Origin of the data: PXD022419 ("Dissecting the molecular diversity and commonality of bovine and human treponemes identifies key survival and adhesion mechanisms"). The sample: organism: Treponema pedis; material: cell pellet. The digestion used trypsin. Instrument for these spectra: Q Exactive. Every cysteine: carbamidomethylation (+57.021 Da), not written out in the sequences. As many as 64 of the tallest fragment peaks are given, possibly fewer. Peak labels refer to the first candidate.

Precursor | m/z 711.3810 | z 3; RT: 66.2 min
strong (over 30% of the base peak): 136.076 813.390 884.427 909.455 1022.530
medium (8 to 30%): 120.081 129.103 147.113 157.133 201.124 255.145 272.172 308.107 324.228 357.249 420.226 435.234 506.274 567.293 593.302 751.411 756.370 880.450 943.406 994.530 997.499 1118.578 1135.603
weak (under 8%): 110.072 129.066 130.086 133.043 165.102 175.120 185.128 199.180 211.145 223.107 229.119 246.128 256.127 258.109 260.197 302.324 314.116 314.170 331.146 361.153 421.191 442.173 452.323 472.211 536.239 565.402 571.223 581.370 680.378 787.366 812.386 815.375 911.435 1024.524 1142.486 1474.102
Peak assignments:
175.120	y1
272.172	y2
435.234	y3
506.274	y4
593.302	y5
756.370	y6
813.390	y7
884.427	y8
997.499	y9
314.116	b3
442.173	b4
571.223	b5
909.455	b8
1022.530	b9
1135.603	b10
255.145	y2-NH3
1118.578	b10-NH3
680.378	b13-NH3++
129.066	int(AG)
157.133	int(LA-CO)
185.128	int(LA)
211.145	int(PL)
258.109	int(QE)
324.228	int(PLI)
331.146	int(AMQ)
452.323	int(KPLI)
136.076	immonium Y
Sequence: [Gln->pyro-Glu]-QAMQEKPLILLAGYSAYPR
Probability correct: 0.99
Not ruled out: none in contention
PTMs: cyclisation to pyroglutamate on the N-terminus
Elemental formula: C98H154N24O27S
Explained intensity: 63%
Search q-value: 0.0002
Residues the ladder does not order: Q1-M3, K6-L8